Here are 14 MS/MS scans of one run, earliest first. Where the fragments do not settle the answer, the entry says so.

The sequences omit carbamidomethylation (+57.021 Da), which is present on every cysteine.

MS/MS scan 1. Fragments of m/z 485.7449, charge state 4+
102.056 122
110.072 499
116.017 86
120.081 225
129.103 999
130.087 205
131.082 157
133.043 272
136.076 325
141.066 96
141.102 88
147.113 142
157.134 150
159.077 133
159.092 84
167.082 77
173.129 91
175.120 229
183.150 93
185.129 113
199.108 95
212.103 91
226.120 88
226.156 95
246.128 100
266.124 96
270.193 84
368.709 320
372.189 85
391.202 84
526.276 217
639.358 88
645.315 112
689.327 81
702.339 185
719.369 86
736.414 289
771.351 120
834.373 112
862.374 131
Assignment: RICGTGGCLASAPLHQNK
How sure: high
PTMs: only the fixed ones | Elemental formula: C79H134N28O25S2 | Monoisotopic mass: 1938.9516 Da | Backbone bonds with an ion: 9 of 17 | Measured neutral mass: 1938.950 Da
Fragment matches: 110.072 is imm H; 129.103 is y1-H2O; 130.087 is y1-NH3; 131.082 is y2++; 133.043 is imm C(cam); 147.113 is y1; 270.193 is b2; 368.709 is y6++; 372.189 is y3-NH3; 526.276 is y4; 639.358 is y5; 645.315 is b6; 702.339 is b7; 736.414 is y6; 834.373 is a8; 862.374 is b8

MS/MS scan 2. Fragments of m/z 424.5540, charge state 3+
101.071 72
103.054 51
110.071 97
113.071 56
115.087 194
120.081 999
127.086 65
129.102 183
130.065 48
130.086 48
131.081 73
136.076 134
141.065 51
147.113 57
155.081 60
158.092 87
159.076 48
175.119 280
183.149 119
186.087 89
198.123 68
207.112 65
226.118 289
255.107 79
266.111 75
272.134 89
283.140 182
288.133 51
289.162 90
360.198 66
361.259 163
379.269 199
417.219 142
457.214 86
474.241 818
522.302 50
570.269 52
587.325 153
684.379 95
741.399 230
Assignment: ASFPQGPIGGANR
How sure: high
PTMs: none | Elemental formula: C55H86N18O17 | Monoisotopic mass: 1270.6418 Da | Backbone bonds with an ion: 9 of 12 | Measured neutral mass: 1270.640 Da
Fragment matches: 101.071 is imm Q; 120.081 is imm F; 127.086 is GP-CO internal; 131.081 is a2; 141.065 is b2-H2O; 155.081 is GP internal; 158.092 is y1-NH3; 159.076 is b2; 175.119 is y1; 186.087 is QG internal; 198.123 is PQ-CO internal; 226.118 is PQ internal; 272.134 is y2-NH3; 283.140 is PQG internal; 288.133 is b3-H2O; 289.162 is y2; 360.198 is y3; 417.219 is y4; 457.214 is y5-NH3; 474.241 is y5; 570.269 is b6-H2O; 587.325 is y6; 684.379 is y7; 741.399 is y8

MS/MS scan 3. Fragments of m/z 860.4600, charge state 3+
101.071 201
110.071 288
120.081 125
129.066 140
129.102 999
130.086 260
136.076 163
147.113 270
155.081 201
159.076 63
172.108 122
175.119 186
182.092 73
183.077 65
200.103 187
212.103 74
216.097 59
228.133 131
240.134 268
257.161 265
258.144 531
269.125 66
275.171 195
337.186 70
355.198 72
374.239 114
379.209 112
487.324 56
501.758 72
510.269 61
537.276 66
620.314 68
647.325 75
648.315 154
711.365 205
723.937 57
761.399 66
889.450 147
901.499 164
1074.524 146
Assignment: QASIQHIQNAIDTEKSQQALVQK with an M+1 precursor
How sure: fairly high
PTMs: none | Elemental formula: C109H184N34O38 | Monoisotopic mass: 2577.3511 Da | Backbone bonds with an ion: 5 of 22 | Measured neutral mass: 2578.358 Da (M+1 peak)
Fragment matches: 101.071 is a1; 110.071 is imm H; 129.102 is y1-H2O; 130.086 is y1-NH3; 147.113 is y1; 159.076 is AS internal; 172.108 is a2; 182.092 is b2-H2O; 183.077 is b2-NH3; 200.103 is b2; 216.097 is SQ internal; 228.133 is VQ internal; 257.161 is y2-H2O; 258.144 is y2-NH3; 269.125 is b3-H2O; 275.171 is y2; 374.239 is y3; 379.209 is IQH internal; 487.324 is y4; 501.758 is b9-H2O++; 510.269 is b5-H2O; 537.276 is b10-H2O++; 647.325 is b6-H2O; 648.315 is b6-NH3; 761.399 is b7-NH3; 889.450 is b8-NH3; 1074.524 is b10-NH3

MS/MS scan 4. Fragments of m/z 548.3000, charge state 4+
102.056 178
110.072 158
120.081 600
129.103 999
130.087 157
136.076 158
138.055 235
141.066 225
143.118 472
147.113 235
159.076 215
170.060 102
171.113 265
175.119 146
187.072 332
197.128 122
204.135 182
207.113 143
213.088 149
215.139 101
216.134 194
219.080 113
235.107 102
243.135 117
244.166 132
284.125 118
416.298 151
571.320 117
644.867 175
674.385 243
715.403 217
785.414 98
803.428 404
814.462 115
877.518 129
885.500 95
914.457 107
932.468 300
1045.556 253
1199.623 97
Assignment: IGISKSELVAM[Oxidation]LEEEELRK
How sure: fairly high
PTMs: oxidation on M11 | Elemental formula: C94H164N24O33S | Monoisotopic mass: 2189.1613 Da | Backbone bonds with an ion: 8 of 18 | Measured neutral mass: 2189.171 Da
Fragment matches: 102.056 is imm E; 129.103 is y1-H2O; 130.087 is y1-NH3; 143.118 is a2; 147.113 is y1; 171.113 is b2; 416.298 is y3; 674.385 is y5; 715.403 is b7; 785.414 is y6-H2O; 803.428 is y6; 914.457 is y7-H2O; 932.468 is y7; 1045.556 is y8; 1199.623 is y10-CH4SO

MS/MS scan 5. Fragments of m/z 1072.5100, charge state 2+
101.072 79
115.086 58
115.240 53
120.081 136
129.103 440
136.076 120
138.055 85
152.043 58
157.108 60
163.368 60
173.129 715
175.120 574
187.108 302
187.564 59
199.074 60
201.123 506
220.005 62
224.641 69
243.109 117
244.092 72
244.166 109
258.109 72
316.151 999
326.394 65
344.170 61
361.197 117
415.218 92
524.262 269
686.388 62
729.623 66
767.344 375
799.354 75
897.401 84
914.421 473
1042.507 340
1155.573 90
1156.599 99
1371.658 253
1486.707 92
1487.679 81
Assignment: SLDVNQDSELKFNEYWR with an M+1 precursor
How sure: fairly high
PTMs: none | Elemental formula: C95H139N25O32 | Monoisotopic mass: 2142.0018 Da | Backbone bonds with an ion: 12 of 16 | Measured neutral mass: 2143.005 Da (M+1 peak)
Fragment matches: 101.072 is imm Q; 120.081 is imm F; 136.076 is imm Y; 157.108 is y1-H2O; 173.129 is a2; 175.120 is y1; 201.123 is b2; 243.109 is NQ internal; 244.092 is QD internal; 316.151 is b3; 344.170 is y2-NH3; 361.197 is y2; 415.218 is b4; 524.262 is y3; 767.344 is y5; 799.354 is y12-NH3++; 897.401 is y6-NH3; 914.421 is y6; 1042.507 is y7; 1155.573 is y8; 1371.658 is y10; 1486.707 is y11

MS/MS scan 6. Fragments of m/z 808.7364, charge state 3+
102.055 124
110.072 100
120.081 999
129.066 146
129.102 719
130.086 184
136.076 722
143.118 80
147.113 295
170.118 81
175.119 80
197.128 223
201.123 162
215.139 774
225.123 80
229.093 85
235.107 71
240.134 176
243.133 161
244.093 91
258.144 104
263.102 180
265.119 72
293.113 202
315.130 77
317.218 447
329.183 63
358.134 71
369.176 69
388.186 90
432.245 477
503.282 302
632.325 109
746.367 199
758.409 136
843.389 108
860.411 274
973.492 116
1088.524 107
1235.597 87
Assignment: EIYEKIQEGVFDINNEAN[Deamidated]GIK
How sure: high
PTMs: deamidation on N18 | Elemental formula: C107H166N26O38 | Monoisotopic mass: 2423.1856 Da | Backbone bonds with an ion: 11 of 20 | Measured neutral mass: 2423.187 Da
Fragment matches: 102.055 is a1; 120.081 is imm F; 129.102 is y1-H2O; 130.086 is y1-NH3; 136.076 is imm Y; 147.113 is y1; 215.139 is a2; 225.123 is b2-H2O; 229.093 is NN internal; 235.107 is FD-CO internal; 240.134 is EK-H2O internal; 243.133 is b2; 244.093 is NE internal; 258.144 is EK internal; 263.102 is FD internal; 265.119 is YE-CO internal; 293.113 is YE internal; 315.130 is QEG internal; 317.218 is y3; 358.134 is NNE internal; 388.186 is b3-H2O; 432.245 is y4; 503.282 is y5; 632.325 is y6; 746.367 is y7; 758.409 is b6-H2O; 843.389 is y8-NH3; 860.411 is y8; 973.492 is y9; 1088.524 is y10; 1235.597 is y11

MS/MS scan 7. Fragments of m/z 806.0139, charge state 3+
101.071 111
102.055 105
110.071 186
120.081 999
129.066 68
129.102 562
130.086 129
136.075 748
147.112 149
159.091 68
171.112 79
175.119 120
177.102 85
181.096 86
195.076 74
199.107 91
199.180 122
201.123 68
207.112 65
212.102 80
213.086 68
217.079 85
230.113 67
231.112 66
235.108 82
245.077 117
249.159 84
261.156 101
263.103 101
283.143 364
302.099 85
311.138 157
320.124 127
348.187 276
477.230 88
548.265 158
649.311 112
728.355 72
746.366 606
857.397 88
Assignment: FYFN[Deamidated]GEYAGFDETQPTAESGGK
How sure: fairly high
PTMs: deamidation on N4 | Elemental formula: C109H146N24O39 | Monoisotopic mass: 2415.0179 Da | Backbone bonds with an ion: 8 of 21 | Measured neutral mass: 2415.020 Da
Fragment matches: 101.071 is imm Q; 102.055 is imm E; 120.081 is imm F; 129.066 is AG internal; 129.102 is y1-H2O; 130.086 is y1-NH3; 136.075 is imm Y; 147.112 is y1; 171.112 is PT-CO internal; 181.096 is PT-H2O internal; 199.107 is PT internal; 207.112 is YA-CO internal; 217.079 is ES internal; 230.113 is y5-H2O++; 235.108 is YA internal; 245.077 is DE internal; 261.156 is y3; 263.103 is FN[Deamidated] internal; 283.143 is a2; 302.099 is N[Deamidated]GE internal; 311.138 is b2; 320.124 is FN[Deamidated]G internal; 348.187 is y4; 477.230 is y5; 548.265 is y6; 649.311 is y7; 728.355 is y8-H2O; 746.366 is y8; 857.397 is y9-NH3

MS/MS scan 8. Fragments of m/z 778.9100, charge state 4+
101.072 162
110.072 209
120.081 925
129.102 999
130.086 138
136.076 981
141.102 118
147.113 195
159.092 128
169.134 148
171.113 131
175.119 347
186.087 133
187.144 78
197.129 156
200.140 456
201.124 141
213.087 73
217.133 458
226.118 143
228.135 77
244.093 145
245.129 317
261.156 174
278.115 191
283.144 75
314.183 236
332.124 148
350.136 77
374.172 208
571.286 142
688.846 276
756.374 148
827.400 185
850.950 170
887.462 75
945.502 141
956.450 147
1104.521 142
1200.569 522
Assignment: AKNPTDKPVIGISTYNIVPFEAGQYFNK with an M+1 precursor
How sure: medium
Other candidates: AKNPTDKPVIGISTYN[Deamidated]IVPFEAGQYFNK [very low]
Measured neutral mass: 3111.611 Da (M+1 peak)
Fragment matches, taking the likeliest candidate: 101.072 is imm Q; 120.081 is imm F; 129.102 is y1-H2O; 130.086 is y1-NH3; 136.076 is imm Y; 147.113 is y1; 169.134 is PV-CO internal; 171.113 is IG internal; 186.087 is GQ internal; 197.129 is PV internal; 200.140 is b2; 201.124 is IS internal; 217.133 is PF-CO internal; 228.135 is NI internal; 245.129 is PF internal; 261.156 is y2; 278.115 is YN internal; 314.183 is b3; 374.172 is PFE internal; 571.286 is y4; 756.374 is y6; 827.400 is y7; 956.450 is y8; 1200.569 is y10

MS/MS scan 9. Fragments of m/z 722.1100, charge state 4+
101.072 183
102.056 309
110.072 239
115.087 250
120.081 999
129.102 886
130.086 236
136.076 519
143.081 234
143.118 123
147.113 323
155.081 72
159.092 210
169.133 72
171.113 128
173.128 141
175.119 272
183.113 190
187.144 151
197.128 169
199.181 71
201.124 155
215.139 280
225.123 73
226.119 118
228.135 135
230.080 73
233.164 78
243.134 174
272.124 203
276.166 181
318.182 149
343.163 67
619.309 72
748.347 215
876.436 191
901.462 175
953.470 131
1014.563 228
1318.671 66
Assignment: AAELEMELN[Deamidated]EHSLVIDTLKEVDETR
How sure: low
Other candidates: AAELEMELNEHSLVIDTLKEVDETR with an M+1 precursor [low]
Measured neutral mass: 2884.411 Da
Fragment matches, taking the likeliest candidate: 102.056 is imm E; 110.072 is imm H; 115.087 is a2; 143.081 is b2; 175.119 is y1; 272.124 is b3; 276.166 is y2; 619.309 is y5; 748.347 is y6; 876.436 is y7; 1318.671 is y11

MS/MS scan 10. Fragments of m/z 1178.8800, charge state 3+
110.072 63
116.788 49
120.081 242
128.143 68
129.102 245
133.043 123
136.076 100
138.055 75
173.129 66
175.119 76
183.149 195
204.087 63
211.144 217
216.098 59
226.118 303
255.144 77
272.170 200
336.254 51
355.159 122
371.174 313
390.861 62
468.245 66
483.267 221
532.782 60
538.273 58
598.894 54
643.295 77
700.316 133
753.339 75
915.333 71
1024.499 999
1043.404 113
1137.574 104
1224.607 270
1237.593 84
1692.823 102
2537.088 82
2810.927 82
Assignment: HQCTCIDGAVGCIPLCPQELSLPNLGCPNPR with an M+1 precursor
How sure: fairly high
Other candidates: HQCTCIDGAVGCIPLCPQ[Deamidated]ELSLPNLGCPNPR [very low]
PTMs: only the fixed ones | Elemental formula: C146H237N45O47S5 | Monoisotopic mass: 3532.6142 Da | Backbone bonds with an ion: 10 of 30 | Measured neutral mass: 3533.618 Da (M+1 peak)
Fragment matches, taking the likeliest candidate: 110.072 is imm H; 133.043 is imm C(cam); 175.119 is y1; 183.149 is IP-CO internal; 211.144 is IP internal; 226.118 is PQ internal; 255.144 is y2-NH3; 272.170 is y2; 355.159 is PQE internal; 371.174 is CIP internal; 468.245 is PQEL internal; 483.267 is y4; 643.295 is y5; 700.316 is y6; 915.333 is b7; 1024.499 is y9; 1043.404 is b9; 1137.574 is y10; 1224.607 is y11; 1237.593 is y22-NH3++

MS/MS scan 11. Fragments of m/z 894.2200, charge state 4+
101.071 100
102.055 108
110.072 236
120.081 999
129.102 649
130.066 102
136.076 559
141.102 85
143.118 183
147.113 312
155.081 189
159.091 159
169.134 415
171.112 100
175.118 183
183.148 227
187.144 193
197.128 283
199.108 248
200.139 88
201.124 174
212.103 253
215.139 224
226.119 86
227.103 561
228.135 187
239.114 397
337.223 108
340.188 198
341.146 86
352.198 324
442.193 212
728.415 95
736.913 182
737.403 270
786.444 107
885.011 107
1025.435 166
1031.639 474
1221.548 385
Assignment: THLLSRLPIPESQVITIN[Deamidated]PELPVEEAAEDYAK
How sure: medium
Other candidates: THLLSRLPIPESQVITINPELPVEEAAEDYAK with an M+1 precursor [very low]
Measured neutral mass: 3572.851 Da
Fragment matches, taking the likeliest candidate: 101.071 is imm Q; 102.055 is imm E; 110.072 is imm H; 129.102 is y1-H2O; 136.076 is imm Y; 147.113 is y1; 200.139 is y2-H2O; 201.124 is y2-NH3; 239.114 is b2; 340.188 is IPE internal; 352.198 is b3; 442.193 is PESQ internal; 728.415 is b13-NH3++; 736.913 is b13++; 786.444 is b14++; 885.011 is b16-NH3++; 1025.435 is y9; 1031.639 is b9; 1221.548 is y11

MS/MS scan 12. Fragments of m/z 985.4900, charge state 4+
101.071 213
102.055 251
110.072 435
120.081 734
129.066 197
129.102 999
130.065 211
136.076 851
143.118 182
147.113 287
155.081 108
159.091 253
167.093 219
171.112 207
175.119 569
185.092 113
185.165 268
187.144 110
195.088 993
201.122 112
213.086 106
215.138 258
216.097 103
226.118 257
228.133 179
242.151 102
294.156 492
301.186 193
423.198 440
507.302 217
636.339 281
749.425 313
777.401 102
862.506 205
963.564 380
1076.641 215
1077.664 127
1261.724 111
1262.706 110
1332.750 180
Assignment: GHVEPGEDDLETALRETQEEAGIEAGQLTIIEGFKR with an M+1 precursor
How sure: medium
Other candidates: GHVEPGEDDLETALRETQ[Deamidated]EEAGIEAGQLTIIEGFKR [very low]
Measured neutral mass: 3937.931 Da (M+1 peak)
Fragment matches, taking the likeliest candidate: 101.071 is imm Q; 102.055 is imm E; 110.072 is imm H; 120.081 is imm F; 129.066 is AG internal; 143.118 is GI-CO internal; 155.081 is PG internal; 167.093 is a2; 171.112 is GI internal; 175.119 is y1; 187.144 is LT-CO internal; 195.088 is b2; 215.138 is LT internal; 242.151 is QL internal; 294.156 is b3; 423.198 is b4; 507.302 is y4; 636.339 is y5; 749.425 is y6; 862.506 is y7; 963.564 is y8; 1076.641 is y9; 1261.724 is y11; 1332.750 is y12

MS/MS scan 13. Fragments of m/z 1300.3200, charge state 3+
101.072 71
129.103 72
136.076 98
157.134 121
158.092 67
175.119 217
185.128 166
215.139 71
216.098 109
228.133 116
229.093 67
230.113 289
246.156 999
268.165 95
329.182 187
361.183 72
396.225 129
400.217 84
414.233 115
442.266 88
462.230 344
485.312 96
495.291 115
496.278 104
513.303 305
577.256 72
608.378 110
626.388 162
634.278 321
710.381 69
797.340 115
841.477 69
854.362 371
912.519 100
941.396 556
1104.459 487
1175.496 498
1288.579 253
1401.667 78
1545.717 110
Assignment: ALTQVLSQANTGGVQSTLLLNNEGSLLAYSGYGDTDAR with an M+1 precursor
How sure: low
Other candidates: ALTQVLSQANTGGVQSTLLLNN[Deamidated]EGSLLAYSGYGDTDAR [very low]; ALTQVLSQAN[Deamidated]TGGVQSTLLLNNEGSLLAYSGYGDTDAR [very low]; ALTQVLSQANTGGVQSTLLLN[Deamidated]NEGSLLAYSGYGDTDAR [very low]
Measured neutral mass: 3897.938 Da (M+1 peak)
Fragment matches, taking the likeliest candidate: 101.072 is imm Q; 136.076 is imm Y; 157.134 is a2; 158.092 is y1-NH3; 175.119 is y1; 185.128 is b2; 215.139 is LT internal; 216.098 is SQ internal; 228.133 is QV internal; 229.093 is NN internal; 230.113 is TQ internal; 246.156 is y2; 268.165 is b3-H2O; 329.182 is TQV internal; 361.183 is y3; 396.225 is b4-H2O; 400.217 is LSQA internal; 414.233 is b4; 442.266 is LTQV internal; 462.230 is y4; 485.312 is a5; 495.291 is b5-H2O; 496.278 is b5-NH3; 513.303 is b5; 577.256 is y5; 608.378 is b6-H2O; 626.388 is b6; 634.278 is y6; 797.340 is y7; 841.477 is b8; 854.362 is y8; 912.519 is b9; 941.396 is y9; 1104.459 is y10; 1175.496 is y11; 1288.579 is y12; 1401.667 is y13; 1545.717 is y15

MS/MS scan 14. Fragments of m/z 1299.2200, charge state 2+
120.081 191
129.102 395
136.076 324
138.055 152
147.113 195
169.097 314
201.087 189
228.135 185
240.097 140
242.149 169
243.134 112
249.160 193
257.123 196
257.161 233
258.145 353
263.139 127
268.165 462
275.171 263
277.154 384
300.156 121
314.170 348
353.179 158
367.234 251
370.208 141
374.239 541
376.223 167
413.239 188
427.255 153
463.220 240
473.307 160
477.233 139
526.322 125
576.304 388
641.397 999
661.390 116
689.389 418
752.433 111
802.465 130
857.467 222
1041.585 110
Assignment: IYVAELIQQLQQQALSEPAVVQK with an M+1 precursor
How sure: medium
Measured neutral mass: 2596.425 Da (M+1 peak)
Fragment matches: 129.102 is y1-H2O; 136.076 is imm Y; 147.113 is y1; 169.097 is PA internal; 201.087 is AE internal; 228.135 is VQ internal; 242.149 is IQ internal; 243.134 is EL internal; 249.160 is a2; 257.123 is QQ internal; 257.161 is y2-H2O; 258.145 is y2-NH3; 263.139 is YV internal; 268.165 is PAV internal; 275.171 is y2; 277.154 is b2; 300.156 is VAE internal; 314.170 is AEL internal; 367.234 is PAVV internal; 370.208 is IQQ internal; 374.239 is y3; 376.223 is b3; 413.239 is VAEL internal; 427.255 is AELI internal; 463.220 is YVAE internal; 473.307 is y4; 576.304 is b5; 641.397 is y6; 661.390 is a6; 689.389 is b6; 752.433 is y7-H2O; 802.465 is b7; 857.467 is y8; 1041.585 is y10

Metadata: Sampled organism(s): Homo sapiens. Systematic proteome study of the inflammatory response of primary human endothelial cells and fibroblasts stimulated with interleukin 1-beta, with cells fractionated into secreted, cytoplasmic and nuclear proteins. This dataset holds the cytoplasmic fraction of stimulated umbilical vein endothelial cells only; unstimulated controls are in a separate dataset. Conditions of this sample: strain: HUVEC (primary human umbilical vein endothelial cells); material: endothelial cells; treatment: interleukin 1-beta; extract: cytoplasmic fraction; method: Q Exactive, data-dependent acquisition, label-free. The protease here was trypsin. The technique used to fragment the peptides was HCD.